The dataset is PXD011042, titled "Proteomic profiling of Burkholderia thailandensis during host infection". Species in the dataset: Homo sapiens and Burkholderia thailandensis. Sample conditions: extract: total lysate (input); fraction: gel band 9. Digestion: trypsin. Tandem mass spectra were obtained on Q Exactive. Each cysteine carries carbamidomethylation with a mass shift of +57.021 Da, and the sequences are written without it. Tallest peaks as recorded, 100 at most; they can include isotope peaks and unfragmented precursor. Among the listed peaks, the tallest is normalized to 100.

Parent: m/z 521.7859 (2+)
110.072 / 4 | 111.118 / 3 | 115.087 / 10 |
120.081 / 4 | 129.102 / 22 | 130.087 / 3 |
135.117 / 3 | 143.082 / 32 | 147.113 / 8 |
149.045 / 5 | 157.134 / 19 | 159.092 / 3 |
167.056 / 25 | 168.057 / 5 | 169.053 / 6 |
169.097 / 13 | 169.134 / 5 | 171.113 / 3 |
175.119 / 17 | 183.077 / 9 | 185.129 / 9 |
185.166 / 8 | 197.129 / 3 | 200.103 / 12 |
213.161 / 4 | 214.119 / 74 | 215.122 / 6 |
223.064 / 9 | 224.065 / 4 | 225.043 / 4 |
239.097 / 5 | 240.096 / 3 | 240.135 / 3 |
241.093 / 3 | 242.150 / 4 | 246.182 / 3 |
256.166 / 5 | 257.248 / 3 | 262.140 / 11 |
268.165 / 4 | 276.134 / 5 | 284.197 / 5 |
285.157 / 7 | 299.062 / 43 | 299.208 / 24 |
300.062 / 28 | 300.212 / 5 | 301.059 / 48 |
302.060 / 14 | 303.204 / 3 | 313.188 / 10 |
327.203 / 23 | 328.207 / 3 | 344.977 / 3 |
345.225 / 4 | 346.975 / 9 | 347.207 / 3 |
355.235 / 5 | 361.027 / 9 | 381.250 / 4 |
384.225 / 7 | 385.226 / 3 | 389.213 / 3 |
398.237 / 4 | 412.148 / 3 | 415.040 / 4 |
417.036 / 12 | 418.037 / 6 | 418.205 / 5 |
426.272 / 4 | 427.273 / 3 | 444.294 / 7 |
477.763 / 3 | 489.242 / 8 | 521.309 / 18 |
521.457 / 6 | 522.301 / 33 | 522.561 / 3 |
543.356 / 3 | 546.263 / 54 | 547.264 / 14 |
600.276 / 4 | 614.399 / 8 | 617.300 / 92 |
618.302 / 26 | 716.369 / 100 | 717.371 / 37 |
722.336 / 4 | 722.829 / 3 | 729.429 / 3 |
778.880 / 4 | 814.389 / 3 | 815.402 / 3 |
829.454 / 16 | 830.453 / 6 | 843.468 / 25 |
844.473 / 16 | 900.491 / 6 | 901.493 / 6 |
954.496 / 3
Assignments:
  716.369 y7
  617.300 y6
  214.119 b3
  546.263 y5
  717.371 y7 isotope
  143.082 b2
  618.302 y6 isotope
  299.208 a4
  327.203 b4
  157.134 AI-CO internal
  175.119 y1
  829.454 y8
  547.264 y5 isotope
  200.103 AGA internal
  115.087 a2
  185.129 AI internal
  185.166 IV-CO internal
  489.242 y4
  830.453 y8 isotope
  900.491 y9
  215.122 b3 isotope
  901.493 y9 isotope
  284.197 AIV internal
  355.235 AAIV internal
  256.166 AAI internal
  300.212 a4 isotope
  418.205 y3
  426.272 b5
  213.161 IV internal
  600.276 y6-NH3
  328.207 b4 isotope
  954.496 y10-NH3
  171.113 VA internal
Peptide candidates:
#1 AAAIVAGANER	very high, 99%
PTMs: none; Monoisotopic mass: 1041.5567 Da; Error: +0.5 ppm; Explained intensity: 54%; Bonds covered: 8 of 10; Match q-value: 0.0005; Residues whose order the peaks leave open: N9-E10